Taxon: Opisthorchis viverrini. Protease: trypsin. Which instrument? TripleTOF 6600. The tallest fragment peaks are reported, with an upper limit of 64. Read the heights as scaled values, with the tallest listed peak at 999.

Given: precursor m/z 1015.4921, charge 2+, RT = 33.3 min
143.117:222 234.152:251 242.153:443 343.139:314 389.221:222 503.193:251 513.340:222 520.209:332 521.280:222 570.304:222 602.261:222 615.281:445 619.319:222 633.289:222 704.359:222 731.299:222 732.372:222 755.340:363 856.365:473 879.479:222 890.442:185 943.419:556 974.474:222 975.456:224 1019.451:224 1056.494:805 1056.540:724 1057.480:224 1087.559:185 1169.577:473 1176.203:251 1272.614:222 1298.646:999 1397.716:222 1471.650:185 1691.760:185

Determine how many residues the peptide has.
Residue count: 17.

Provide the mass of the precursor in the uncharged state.
Evaluating 2 × (m/z − 1.00728) gives 2028.970 Da.

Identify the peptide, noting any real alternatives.
LQFEDVEILSTSM[+15.9949]TWSK 99%

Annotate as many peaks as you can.
242.153 = b2, 389.221 = b3, 521.280 = y4, 615.281 = b5-H2O, 633.289 = b5, 755.340 = y6, 943.419 = y8, 974.474 = b8, 1056.494 = y9, 1087.559 = b9, 1169.577 = y10, 1298.646 = y11, 1397.716 = y12

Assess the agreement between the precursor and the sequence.
Calc. m/z 1015.4930, error -0.9 ppm.